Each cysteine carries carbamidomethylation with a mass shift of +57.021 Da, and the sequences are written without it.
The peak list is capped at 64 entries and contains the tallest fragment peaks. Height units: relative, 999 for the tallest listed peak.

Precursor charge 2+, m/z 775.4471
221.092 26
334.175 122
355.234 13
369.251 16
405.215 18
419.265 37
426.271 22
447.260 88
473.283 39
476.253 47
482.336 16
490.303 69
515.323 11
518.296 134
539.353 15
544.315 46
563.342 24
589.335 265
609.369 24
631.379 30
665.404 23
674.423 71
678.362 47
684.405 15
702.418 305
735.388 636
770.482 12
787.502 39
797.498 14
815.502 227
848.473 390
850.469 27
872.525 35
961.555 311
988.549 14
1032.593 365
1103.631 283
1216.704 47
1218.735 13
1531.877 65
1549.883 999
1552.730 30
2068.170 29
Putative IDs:
1) YGLLAAILGDK(hib)TTK 0.90
Theoretical neutral mass: 1548.8763 Da
Precursor mass error: +2.2 ppm
Intensity explained: 91%
Bond coverage: 9 of 13
Protein's organism: Mus musculus
Measured neutral mass: 1548.880 Da
Peak identities: 221.092 is b2+; 334.175 is b3+; 355.234 is internal GLLA; 369.251 is internal LLAA; 419.265 is a4+; 447.260 is b4+; 490.303 is a5+; 518.296 is b5+; 563.342 is y4+; 589.335 is b6+; 665.404 is y12++; 674.423 is a7+; 678.362 is y5+; 684.405 is b7-H2O+; 702.418 is b7+; 735.388 is y6+; 787.502 is a8+; 797.498 is b8-H2O+; 815.502 is b8+; 848.473 is y7+; 872.525 is b9+; 961.555 is y8+; 1032.593 is y9+; 1103.631 is y10+; 1216.704 is y11+; 1549.883 is p+

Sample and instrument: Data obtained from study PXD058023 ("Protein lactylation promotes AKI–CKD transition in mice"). Species: Mus musculus. Recorded for this sample: material: kidney. For digestion, trypsin was used. Instrument = timsTOF Pro. Fragment peaks have been charge-reduced to 1+ wherever their charge could be determined.